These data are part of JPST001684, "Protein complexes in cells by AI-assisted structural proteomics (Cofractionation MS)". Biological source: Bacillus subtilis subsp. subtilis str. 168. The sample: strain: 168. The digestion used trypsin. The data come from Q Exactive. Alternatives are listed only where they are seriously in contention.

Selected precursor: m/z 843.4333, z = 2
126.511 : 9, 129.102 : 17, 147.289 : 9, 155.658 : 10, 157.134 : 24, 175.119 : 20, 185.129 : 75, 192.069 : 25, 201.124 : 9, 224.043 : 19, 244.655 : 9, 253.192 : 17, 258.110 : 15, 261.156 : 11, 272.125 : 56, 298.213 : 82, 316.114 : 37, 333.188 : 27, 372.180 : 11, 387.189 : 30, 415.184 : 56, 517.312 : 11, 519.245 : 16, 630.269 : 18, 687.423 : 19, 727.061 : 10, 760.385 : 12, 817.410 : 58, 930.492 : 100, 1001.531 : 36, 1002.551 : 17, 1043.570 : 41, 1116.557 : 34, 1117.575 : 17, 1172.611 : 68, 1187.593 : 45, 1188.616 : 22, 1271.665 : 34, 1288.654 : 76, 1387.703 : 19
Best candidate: none found